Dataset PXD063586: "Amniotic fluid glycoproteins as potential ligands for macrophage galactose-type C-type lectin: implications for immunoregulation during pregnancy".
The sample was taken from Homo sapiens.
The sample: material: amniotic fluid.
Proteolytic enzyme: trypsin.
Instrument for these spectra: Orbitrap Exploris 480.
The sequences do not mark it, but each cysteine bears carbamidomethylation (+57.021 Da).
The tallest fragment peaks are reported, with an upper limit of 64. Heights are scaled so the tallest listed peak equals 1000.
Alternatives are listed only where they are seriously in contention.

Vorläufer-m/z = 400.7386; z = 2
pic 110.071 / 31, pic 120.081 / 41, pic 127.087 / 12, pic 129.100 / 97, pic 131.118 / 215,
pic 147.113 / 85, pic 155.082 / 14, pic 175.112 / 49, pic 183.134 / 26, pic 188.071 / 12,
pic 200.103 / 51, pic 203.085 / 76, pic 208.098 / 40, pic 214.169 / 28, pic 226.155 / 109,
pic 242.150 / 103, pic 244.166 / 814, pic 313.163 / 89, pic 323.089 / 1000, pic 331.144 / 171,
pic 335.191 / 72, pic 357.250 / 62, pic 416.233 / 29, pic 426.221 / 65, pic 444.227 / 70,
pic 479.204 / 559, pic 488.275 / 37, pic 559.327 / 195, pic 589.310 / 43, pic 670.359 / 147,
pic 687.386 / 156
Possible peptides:
* IQAMIPK, 95%
Mods: none
Calculated mass: 799.4626 Da
Explained intensity: 45%
Bonds covered: 5 of 6
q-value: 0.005
Protein: Pulmonary surfactant-associated protein B (SFTPB, P07988)
Protein's organism: Homo sapiens
Peak labels:
pic 110.071 / 31 ?, pic 120.081 / 41 ?, pic 127.087 / 12 ?, pic 129.100 / 97 ?, pic 131.118 / 215 ?,
pic 147.113 / 85 y1, pic 155.082 / 14 ?, pic 175.112 / 49 ?, pic 183.134 / 26 ?, pic 188.071 / 12 ?,
pic 200.103 / 51 ?, pic 203.085 / 76 ?, pic 208.098 / 40 ?, pic 214.169 / 28 ?, pic 226.155 / 109 y2-H2O,
pic 242.150 / 103 b2, pic 244.166 / 814 y2, pic 313.163 / 89 ?, pic 323.089 / 1000 ?, pic 331.144 / 171 internal-QAM,
pic 335.191 / 72 ?, pic 357.250 / 62 y3, pic 416.233 / 29 a4, pic 426.221 / 65 b4-H2O, pic 444.227 / 70 b4,
pic 479.204 / 559 ?, pic 488.275 / 37 ?, pic 559.327 / 195 y5, pic 589.310 / 43 ?, pic 670.359 / 147 y6-NH3,
pic 687.386 / 156 y6